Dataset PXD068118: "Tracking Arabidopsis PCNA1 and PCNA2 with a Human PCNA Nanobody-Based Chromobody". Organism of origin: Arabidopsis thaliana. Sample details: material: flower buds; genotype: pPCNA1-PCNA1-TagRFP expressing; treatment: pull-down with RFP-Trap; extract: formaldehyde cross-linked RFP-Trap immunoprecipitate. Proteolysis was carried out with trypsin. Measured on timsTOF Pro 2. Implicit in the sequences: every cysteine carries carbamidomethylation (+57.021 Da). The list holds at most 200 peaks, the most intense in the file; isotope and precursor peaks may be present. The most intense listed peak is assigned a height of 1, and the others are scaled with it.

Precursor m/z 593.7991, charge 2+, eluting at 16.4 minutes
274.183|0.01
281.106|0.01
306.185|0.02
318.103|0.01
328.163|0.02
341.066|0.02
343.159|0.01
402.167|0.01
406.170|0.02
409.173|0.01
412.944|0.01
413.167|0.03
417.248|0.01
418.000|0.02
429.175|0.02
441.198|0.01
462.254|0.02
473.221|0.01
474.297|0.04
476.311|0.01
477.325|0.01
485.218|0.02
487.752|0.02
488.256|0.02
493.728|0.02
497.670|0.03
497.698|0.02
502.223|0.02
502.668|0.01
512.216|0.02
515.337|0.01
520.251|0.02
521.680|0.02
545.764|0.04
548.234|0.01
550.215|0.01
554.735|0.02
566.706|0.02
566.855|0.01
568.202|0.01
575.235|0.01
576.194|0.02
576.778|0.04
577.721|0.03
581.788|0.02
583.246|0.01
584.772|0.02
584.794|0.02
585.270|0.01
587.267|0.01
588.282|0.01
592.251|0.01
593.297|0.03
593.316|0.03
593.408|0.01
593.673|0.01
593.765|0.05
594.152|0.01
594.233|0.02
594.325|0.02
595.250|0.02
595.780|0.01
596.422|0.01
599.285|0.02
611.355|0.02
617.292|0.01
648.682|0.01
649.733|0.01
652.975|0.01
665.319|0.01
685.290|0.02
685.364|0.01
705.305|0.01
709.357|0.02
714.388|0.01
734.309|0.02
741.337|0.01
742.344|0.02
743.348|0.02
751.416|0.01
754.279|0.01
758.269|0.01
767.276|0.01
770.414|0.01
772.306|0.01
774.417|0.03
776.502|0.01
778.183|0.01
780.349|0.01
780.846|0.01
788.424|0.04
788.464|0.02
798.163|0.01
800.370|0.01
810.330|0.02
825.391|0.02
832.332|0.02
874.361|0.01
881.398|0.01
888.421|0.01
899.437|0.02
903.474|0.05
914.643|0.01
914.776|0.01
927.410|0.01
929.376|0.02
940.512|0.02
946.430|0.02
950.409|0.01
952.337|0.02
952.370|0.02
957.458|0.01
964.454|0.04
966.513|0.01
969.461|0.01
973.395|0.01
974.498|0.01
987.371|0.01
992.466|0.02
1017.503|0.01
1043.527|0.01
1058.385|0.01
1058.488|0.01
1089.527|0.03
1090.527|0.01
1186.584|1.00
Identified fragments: [(274.183, "y2"), (474.297, "y4"), (611.355, "y5"), (306.185, "y5^2+"), (774.417, "y6"), (903.474, "y7"), (974.498, "y8"), (487.752, "y8^2+"), (1089.527, "y9"), (413.167, "b4"), (957.458, "y8-NH3"), (584.794, "precursor-H2O^2+"), (488.256, "y8^2+ isotope"), (1090.527, "y9 isotope")]
Peptide call: PDAEYHSIVR
ID confidence: 90%
Molecular formula: C52H79N15O17
Monoisotopic mass: 1185.5778 Da
Error: +4.9 ppm
Explained intensity: 12%
Precursor neutral mass: 1185.584 Da